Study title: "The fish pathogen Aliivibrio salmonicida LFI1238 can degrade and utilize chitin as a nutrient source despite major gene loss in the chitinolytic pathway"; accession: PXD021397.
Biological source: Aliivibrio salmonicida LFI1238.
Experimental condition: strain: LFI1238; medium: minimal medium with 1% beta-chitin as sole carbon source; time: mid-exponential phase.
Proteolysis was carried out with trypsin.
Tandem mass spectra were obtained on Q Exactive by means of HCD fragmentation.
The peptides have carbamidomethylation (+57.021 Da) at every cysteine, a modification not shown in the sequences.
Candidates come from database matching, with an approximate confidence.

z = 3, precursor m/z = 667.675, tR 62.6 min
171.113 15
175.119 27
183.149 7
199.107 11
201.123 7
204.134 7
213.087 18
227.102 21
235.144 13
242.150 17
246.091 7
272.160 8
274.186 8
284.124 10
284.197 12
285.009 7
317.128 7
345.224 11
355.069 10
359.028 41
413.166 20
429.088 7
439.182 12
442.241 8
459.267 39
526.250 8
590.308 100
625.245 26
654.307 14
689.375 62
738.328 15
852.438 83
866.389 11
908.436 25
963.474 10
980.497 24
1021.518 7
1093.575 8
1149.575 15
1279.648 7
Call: IGIPDPEGELQYVMNAVR
How sure: 0.99
Competing matches: none
Mods: none; Elemental formula: C88H141N23O28S; Explained intensity: 83%; Backbone bonds with an ion: 12 of 17; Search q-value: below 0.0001; From protein: Uroporphyrinogen decarboxylase (hemE, B6ENB7); Protein positions: 112-129; Species: Aliivibrio salmonicida
Identified fragments: 175.119 (y1), 274.186 (y2), 345.224 (y3), 459.267 (y4), 590.308 (y5), 689.375 (y6), 852.438 (y7), 980.497 (y8), 1093.575 (y9), 1279.648 (y11), 171.113 (b2), 284.197 (b3), 908.436 (b9), 1021.518 (b10), 1149.575 (b11), 442.241 (y4-NH3), 963.474 (y8-NH3), 199.107 (PE-CO internal), 213.087 (PD internal), 227.102 (PE internal), 242.150 (LQ internal), 246.091 (MN internal), 284.124 (PEG internal), 317.128 (MNA internal), 413.166 (PEGE internal), 439.182 (PDPE internal), 526.250 (PEGEL internal), 625.245 (PDPEGE internal), 654.307 (PEGELQ internal)